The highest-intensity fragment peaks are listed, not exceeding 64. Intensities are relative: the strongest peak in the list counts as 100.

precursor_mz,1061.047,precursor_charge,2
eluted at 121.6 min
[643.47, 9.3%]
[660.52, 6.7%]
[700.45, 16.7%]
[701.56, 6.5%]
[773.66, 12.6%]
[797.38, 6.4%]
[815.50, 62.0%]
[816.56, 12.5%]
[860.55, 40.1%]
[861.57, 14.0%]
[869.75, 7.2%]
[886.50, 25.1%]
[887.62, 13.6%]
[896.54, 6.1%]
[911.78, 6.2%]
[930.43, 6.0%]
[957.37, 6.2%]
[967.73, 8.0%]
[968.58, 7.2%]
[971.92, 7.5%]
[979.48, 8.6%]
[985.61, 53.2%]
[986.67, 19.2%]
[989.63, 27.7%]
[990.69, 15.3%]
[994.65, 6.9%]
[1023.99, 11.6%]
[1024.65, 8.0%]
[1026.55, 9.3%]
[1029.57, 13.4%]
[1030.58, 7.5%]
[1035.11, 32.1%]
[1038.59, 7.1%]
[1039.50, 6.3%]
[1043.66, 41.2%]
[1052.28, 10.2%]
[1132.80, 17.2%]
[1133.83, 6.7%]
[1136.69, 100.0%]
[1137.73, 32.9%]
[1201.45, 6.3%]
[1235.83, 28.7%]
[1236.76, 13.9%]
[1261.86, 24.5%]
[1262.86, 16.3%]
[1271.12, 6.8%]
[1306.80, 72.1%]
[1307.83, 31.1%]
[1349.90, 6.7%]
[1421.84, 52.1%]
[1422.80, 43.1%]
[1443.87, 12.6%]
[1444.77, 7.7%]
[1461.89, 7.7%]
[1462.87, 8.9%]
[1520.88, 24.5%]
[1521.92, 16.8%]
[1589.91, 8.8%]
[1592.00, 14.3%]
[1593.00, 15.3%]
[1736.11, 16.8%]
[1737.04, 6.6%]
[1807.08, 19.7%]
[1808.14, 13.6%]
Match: (cam)-KEAGSAVDAVFESIQNSLAK
Confidence: unlikely
Also possible: K(cam)EAGSAVDAVFESIQNSLAK (unlikely); KE(cam)AGSAVDAVFESIQNSLAK (unlikely)
The site of the modification is ambiguous.
Neutral mass: 2120.079 Da
Ion assignments, assuming the first:
643.47 y6-NH3
660.52 y6
700.45 b7
701.56 b7 M+1
773.66 y7
797.38 b8-H2O
815.50 b8
816.56 b8 M+1
860.55 y8
861.57 y8 M+1
886.50 b9
887.62 b9 M+1
985.61 b10
986.67 b10 M+1
989.63 y9
990.69 y9 M+1
1052.28 parent-H2O²⁺
1132.80 b11
1133.83 b11 M+1
1136.69 y10
1137.73 y10 M+1
1235.83 y11
1236.76 y11 M+1
1306.80 y12
1307.83 y12 M+1
1421.84 y13
1422.80 y13 M+1
1443.87 b14-H2O
1461.89 b14
1520.88 y14
1521.92 y14 M+1
1589.91 b15
1592.00 y15
1593.00 y15 M+1
1736.11 y17
1737.04 y17 M+1
1807.08 y18
1808.14 y18 M+1

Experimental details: The sample is from Staphylococcus aureus subsp. aureus str. Newman. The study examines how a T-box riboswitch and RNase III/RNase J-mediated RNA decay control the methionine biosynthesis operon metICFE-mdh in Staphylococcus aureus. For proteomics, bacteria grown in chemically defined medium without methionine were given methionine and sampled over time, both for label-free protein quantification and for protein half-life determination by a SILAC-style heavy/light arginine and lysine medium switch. The sample: strain: Newman; material: cells; medium: chemically defined medium without methionine; treatment: methionine addition after methionine deprivation; dose: 10 mM methionine; time: 60 min after methionine addition; method: Orbitrap Elite, label-free. Digestion enzyme: trypsin. Dissociation method: CID. Fragment masses are of low resolution, good to about 0.5 m/z.